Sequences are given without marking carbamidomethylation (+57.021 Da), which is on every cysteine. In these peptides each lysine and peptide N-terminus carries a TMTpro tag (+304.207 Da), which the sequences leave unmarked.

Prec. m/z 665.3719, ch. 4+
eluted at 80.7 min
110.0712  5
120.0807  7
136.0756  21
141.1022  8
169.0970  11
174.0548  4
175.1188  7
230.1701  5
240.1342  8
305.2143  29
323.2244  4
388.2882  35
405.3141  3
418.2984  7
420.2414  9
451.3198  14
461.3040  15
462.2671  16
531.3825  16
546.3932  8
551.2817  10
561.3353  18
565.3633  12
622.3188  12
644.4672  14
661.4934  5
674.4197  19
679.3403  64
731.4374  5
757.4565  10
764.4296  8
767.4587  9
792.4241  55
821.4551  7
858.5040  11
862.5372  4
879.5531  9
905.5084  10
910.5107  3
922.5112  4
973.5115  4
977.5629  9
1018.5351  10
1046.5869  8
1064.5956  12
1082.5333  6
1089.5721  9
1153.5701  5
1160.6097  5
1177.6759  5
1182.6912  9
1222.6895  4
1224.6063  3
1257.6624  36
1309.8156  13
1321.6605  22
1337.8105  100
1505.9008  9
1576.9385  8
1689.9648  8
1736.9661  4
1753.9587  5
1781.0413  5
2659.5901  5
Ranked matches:
1) DMAGLLKPAACTM(+15.99)LVSSLR - firm
Modified residues: oxidation on M13; Mass error: +0.8 ppm; Backbone bonds with an ion: 16 of 18; Neutral mass: 2657.458 Da
Marked peaks: y1 +R at 175.1188, y4 +SSL at 462.2671, y5 +V at 561.3353, y6 +L at 674.4197, y7 +M(+15.99) at 821.4551, y8 +T at 922.5112, y9 +C at 1082.5333, y10 +A at 1153.5701, y11 +A at 1224.6063, y12 +P at 1321.6605, y13 +K at 1753.9587, b1 +D at 420.2414, b2 +M at 551.2817, b3 +A at 622.3188, b4 +G at 679.3403, b5 +L at 792.4241, b6 +L at 905.5084, b7 +K at 1337.8105, b9 +PA at 1505.9008, b10 +A at 1576.9385, b11 +C at 1736.9661, y7-64 at 757.4565, y8-64 at 858.5040, y9-64 at 1018.5351, y10-64 at 1089.5721, y11-64 at 1160.6097, y12-64 at 1257.6624, y13-64 at 1689.9648, b12-18^2+ at 910.5107, a5 at 764.4296, a7 at 1309.8156, internal PA-28 at 141.1022, internal PA at 169.0970, internal PAA at 240.1342, internal LK at 546.3932, cleaved tag at 305.2143

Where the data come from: Sample origin: Rattus norvegicus. Sample conditions: material: hippocampus; time: young adult (8 weeks old at start); tmt mix: ethanol gavage and water gavage rats; fraction: 19. Proteolysis was carried out with trypsin. Acquisition instrument: Q Exactive HF.